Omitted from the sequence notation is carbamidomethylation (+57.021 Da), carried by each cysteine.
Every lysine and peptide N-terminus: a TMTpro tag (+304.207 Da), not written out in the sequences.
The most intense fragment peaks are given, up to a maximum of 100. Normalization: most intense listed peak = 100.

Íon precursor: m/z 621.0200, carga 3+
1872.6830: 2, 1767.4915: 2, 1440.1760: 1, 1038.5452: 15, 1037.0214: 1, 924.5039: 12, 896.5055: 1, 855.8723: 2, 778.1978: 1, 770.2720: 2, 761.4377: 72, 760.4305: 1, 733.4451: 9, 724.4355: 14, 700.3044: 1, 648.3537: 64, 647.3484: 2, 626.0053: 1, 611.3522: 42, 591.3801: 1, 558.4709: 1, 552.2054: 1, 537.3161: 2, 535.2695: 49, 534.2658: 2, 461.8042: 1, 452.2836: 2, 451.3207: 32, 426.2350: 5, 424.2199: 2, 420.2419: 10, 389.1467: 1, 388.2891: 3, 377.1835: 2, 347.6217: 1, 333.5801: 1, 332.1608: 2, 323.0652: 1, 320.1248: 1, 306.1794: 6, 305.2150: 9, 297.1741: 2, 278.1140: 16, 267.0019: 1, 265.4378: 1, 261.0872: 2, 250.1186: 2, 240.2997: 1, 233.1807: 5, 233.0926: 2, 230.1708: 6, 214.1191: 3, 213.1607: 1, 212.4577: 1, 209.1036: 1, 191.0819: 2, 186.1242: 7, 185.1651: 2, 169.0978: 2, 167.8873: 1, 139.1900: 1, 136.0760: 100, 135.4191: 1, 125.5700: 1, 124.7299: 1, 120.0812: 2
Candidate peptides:
  DDLLYNVICK: 99%
Elemental formula: C71[13C]14H139N15[15N]4O24S | Calculated monoisotopic mass: 1860.0312 Da | Precursor mass error: +3.7 ppm | Bonds covered: 9 of 9 | From protein: Ephrin type-B receptor 3 (Ephb3, A6JS76) | Protein positions: 361-370 | Organism: Rattus norvegicus | Order taken from the database: none
Identified fragments: {"immonium Y": 136.0760, "b4": 761.4377, "b3": 648.3537, "b2": 535.2695, "y2": 611.3522, "y1": 451.3207, "internal YN": 278.1140, "b6": 1038.5452, "y3": 724.4355, "b5": 924.5039, "b1": 420.2419, "intact tag": 305.2150, "a4": 733.4451, "internal NV-CO": 186.1242, "y2++": 306.1794, "internal NV": 214.1191, "internal VI-CO": 185.1651, "internal YNV": 377.1835, "internal YN-CO": 250.1186, "a5": 896.5055, "internal VI": 213.1607}

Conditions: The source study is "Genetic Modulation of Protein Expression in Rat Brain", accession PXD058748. Origin (species): Rattus norvegicus. Conditions of this sample: material: whole brain. Proteolysis: trypsin. Spectra were recorded on Orbitrap Fusion using HCD fragmentation.